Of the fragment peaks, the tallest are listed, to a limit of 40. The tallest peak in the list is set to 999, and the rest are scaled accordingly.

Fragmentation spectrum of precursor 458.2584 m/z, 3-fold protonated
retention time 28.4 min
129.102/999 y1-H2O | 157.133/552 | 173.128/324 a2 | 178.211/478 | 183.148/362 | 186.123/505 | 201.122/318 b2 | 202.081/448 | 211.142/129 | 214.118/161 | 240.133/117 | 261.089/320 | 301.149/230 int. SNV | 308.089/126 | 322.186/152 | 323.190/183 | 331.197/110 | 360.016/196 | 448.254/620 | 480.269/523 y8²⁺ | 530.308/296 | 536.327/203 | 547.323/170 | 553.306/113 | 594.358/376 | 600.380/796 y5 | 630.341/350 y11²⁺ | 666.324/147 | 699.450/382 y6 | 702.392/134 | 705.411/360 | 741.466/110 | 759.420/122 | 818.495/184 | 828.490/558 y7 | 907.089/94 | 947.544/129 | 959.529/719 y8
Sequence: LSNVMEVPRVTK - 99%
Mods: none
Molecular formula: C59H105N17O18S
Intensity explained: 43%
Bond coverage: 6 of 11
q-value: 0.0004

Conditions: The proteins had been digested by trypsin. Data were collected with HCD fragmentation on Orbitrap Fusion Lumos.